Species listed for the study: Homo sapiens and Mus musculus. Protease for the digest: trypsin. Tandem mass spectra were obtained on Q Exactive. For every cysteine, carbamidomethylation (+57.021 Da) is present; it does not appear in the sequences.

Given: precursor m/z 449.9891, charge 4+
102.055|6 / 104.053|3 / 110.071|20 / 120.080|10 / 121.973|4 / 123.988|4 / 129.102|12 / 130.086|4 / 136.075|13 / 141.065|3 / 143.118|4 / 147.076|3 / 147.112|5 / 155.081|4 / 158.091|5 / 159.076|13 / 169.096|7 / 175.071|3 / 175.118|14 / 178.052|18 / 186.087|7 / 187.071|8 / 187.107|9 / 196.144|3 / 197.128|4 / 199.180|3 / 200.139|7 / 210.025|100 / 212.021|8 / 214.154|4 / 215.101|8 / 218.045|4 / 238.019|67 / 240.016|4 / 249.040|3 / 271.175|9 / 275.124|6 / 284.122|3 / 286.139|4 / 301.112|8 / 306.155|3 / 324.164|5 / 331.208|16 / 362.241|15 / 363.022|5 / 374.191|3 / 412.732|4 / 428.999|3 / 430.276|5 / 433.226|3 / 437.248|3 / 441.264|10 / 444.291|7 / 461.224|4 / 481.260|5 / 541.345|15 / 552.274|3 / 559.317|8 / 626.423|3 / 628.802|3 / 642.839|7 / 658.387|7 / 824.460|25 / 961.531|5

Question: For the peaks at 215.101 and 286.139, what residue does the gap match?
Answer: The gap equals 71.038 and corresponds to alanine (A), which has a residue mass of 71.037.

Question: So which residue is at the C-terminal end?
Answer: R = arginine.

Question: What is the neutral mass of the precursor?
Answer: From (m/z − 1.00728) × 4 we get 1795.927 Da.

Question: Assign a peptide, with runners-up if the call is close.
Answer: VDANISVHHPGEPLGVR
Conf.: near certain
Alternatives: n/a

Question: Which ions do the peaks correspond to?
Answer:
- y8, 824.460
- Imm-H, 110.071
- y3, 331.208
- y5, 541.345
- y1, 175.118
- y5++, 271.175
- a2, 187.107
- b2, 215.101
- internal DAN, 301.112
- y4, 444.291
- y12++, 642.839
- Imm-E, 102.055
- internal SVH, 324.164
- y1-NH3, 158.091
- y9++, 481.260
- y8++, 412.732
- b3, 286.139
- internal SVHH, 461.224
- b12++, 628.802
- internal PGE, 284.122
- internal SVH-H2O, 306.155
- internal ISVH, 437.248
- internal VHH, 374.191

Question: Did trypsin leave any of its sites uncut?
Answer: The peptide contains none.

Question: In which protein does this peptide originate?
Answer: Glutamyl-tRNA(Gln) amidotransferase subunit B, mitochondrial (GATB, O75879, Homo sapiens), residues 260 to 276 (shared; other genes: 1).